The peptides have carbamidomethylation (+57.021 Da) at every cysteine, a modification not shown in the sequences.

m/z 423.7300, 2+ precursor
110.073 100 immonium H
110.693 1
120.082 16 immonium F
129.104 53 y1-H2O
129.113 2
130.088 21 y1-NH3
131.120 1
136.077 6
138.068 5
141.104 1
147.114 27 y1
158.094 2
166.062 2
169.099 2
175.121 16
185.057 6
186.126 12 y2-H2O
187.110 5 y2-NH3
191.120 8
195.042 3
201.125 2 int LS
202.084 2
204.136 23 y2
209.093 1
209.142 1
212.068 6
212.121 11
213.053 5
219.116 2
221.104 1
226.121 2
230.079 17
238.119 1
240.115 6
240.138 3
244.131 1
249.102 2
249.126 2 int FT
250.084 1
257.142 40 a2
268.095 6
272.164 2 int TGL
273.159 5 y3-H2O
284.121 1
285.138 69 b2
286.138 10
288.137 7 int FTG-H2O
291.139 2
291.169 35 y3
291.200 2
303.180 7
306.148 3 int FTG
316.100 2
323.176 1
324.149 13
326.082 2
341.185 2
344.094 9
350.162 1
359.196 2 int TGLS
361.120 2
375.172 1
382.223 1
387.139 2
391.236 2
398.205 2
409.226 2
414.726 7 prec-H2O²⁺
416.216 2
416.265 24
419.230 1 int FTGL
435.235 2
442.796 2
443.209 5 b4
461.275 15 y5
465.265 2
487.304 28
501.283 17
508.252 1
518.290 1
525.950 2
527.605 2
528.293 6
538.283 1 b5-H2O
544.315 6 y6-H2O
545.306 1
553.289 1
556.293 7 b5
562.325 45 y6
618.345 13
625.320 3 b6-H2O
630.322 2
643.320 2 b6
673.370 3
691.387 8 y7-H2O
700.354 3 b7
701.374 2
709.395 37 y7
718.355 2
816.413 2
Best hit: HFTGLSGK
Est. probability: 99%
Modifications: none
Chemical formula: C38H59N11O11
Theoretical neutral mass: 845.4396 Da
Error: +7.0 ppm
Order taken from the database: none

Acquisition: organism=Homo sapiens. These are HCD spectra.